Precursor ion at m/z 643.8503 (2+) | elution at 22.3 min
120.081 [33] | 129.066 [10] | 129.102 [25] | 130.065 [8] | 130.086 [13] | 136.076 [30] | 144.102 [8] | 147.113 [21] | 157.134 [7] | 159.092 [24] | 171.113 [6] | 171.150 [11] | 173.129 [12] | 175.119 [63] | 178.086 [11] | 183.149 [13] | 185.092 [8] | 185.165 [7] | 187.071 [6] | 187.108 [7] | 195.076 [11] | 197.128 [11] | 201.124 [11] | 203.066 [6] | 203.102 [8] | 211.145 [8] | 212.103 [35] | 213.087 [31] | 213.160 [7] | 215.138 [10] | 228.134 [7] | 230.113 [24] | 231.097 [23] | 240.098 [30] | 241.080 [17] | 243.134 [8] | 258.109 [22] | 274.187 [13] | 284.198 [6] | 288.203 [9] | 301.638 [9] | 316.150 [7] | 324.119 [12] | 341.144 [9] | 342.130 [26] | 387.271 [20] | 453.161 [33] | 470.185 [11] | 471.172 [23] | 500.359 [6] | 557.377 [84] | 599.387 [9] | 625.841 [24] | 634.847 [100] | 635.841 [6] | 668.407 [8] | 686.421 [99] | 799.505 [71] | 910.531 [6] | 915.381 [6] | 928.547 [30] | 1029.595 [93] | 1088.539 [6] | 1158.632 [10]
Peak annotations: 175.12 -> y1; 274.19 -> y2; 387.27 -> y3; 500.36 -> y4; 557.38 -> y5; 686.42 -> y6; 799.51 -> y7; 928.55 -> y8; 1029.60 -> y9; 1158.63 -> y10; 258.11 -> b2; 668.41 -> y6-18; 910.53 -> y8-18; 240.10 -> b2-18; 241.08 -> b2-17; 341.14 -> b3-18; 342.13 -> b3-17; 470.19 -> b4-18; 471.17 -> b4-17; 230.11 -> a2; 634.85 -> precursor-18^2+; 171.11 -> internal-GL; 185.17 -> internal-LV-28; 187.07 -> internal-EG; 203.10 -> internal-ET-28; 213.09 -> internal-ET-18; 213.16 -> internal-LV; 215.14 -> internal-EL-28; 231.10 -> internal-ET; 243.13 -> internal-EL; 284.20 -> internal-GLL
Best candidate: QETELEGLLVR, high
Matched intensity: 66%
Protein match: Coiled-coil domain-containing protein 88B (Ccdc88b, Q4QRL3)
Protein positions: 1093-1103
Protein's organism: Mus musculus

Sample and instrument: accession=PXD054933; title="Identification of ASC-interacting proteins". Organism(s): Mus musculus. The sample: material: bone marrow-derived macrophages; genotype: Asc knockout; treatment: LPS plus ATP; dose: LPS 500 ng/mL, ATP 5 mM; extract: anti-ASC immunoprecipitation. Digestion was done with trypsin. Instrument: Q Exactive HF, HCD.